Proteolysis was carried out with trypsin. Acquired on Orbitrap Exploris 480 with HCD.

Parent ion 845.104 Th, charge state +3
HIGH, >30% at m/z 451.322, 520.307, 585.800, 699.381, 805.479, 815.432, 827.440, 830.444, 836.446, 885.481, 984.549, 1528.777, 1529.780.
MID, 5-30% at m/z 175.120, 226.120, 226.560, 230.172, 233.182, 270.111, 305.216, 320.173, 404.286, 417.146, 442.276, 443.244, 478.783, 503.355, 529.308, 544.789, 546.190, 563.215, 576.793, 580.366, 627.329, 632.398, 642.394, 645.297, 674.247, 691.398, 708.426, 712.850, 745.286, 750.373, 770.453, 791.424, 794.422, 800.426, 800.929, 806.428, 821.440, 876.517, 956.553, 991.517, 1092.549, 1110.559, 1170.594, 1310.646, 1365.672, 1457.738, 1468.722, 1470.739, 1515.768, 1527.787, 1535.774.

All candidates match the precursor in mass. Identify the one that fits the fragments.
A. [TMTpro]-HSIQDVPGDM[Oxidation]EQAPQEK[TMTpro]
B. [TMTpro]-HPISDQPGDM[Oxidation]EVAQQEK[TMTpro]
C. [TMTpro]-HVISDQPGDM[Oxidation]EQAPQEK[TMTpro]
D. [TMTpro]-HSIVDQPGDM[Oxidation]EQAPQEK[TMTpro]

A - [TMTpro]-HSIQDVPGDM[Oxidation]EQAPQEK[TMTpro]. Counting the matched b and y ions gives 13 for A, 4 for B, 8 for C and 10 for D.

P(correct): 0.99
Identified fragments:
  270.111 PGD internal
  305.216 tag ion
  417.146 PGDM[Oxidation] internal
  442.276 b1
  443.244 b5(2+)
  451.322 y1
  529.308 b2
  546.190 PGDM[Oxidation]E internal
  580.366 y2
  627.329 b9(2+)
  642.394 b3
  674.247 PGDM[Oxidation]EQ internal
  691.398 y3-NH3
  708.426 y3
  770.453 b4
  805.479 y4
  876.517 y5
  885.481 b5
  956.553 a6
  984.549 b6